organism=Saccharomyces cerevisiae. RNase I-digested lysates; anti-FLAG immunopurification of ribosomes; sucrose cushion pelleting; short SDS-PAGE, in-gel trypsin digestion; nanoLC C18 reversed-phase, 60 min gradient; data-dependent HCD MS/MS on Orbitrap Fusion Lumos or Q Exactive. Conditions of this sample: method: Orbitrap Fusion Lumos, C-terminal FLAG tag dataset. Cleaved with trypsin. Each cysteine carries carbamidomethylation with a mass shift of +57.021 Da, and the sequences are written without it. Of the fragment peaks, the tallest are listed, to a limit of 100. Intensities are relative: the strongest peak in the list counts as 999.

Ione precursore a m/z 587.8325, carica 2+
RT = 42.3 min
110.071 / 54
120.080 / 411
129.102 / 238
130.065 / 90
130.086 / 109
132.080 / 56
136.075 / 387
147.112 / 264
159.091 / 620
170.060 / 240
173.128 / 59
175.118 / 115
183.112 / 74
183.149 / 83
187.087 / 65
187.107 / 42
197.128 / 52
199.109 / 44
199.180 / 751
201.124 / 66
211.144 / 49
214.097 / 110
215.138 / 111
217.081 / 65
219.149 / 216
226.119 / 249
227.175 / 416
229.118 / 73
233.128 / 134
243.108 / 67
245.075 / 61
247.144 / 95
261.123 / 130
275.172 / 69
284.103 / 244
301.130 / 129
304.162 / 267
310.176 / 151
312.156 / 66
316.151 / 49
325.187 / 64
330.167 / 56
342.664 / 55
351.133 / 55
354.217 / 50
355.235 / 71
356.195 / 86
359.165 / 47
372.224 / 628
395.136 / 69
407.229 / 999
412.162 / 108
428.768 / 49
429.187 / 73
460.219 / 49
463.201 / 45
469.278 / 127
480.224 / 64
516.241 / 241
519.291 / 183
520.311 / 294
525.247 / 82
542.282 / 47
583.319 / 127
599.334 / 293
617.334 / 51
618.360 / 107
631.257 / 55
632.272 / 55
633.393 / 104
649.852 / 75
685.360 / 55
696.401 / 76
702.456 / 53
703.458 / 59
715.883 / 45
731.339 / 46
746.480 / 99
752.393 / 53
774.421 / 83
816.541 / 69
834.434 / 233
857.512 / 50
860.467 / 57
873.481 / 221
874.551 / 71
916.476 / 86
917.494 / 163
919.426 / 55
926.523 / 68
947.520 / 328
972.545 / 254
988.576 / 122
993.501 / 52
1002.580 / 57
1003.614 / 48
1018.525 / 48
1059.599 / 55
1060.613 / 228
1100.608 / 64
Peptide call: WNQLIIPYK - 0.99
Modified residues: none; Molecular formula: C58H87N13O13; Calculated monoisotopic mass: 1173.6546 Da; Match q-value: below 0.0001; Measured neutral mass: 1173.650 Da; Order taken from the database: none
Annotation:
  129.102 y(1)-18
  130.086 y(1)-17
  136.075 immonium Y
  147.112 y(1)
  159.091 immonium W
  284.103 b(2)-17
  301.130 b(2)
  310.176 y(2)
  355.235 int(QLI)
  356.195 int(NQL)
  407.229 y(3)
  412.162 b(3)-17
  429.187 b(3)
  469.278 int(NQLI)
  520.311 y(4)
  525.247 b(4)-17
  633.393 y(5)
  746.480 y(6)
  857.512 y(7)-17
  988.576 y(8)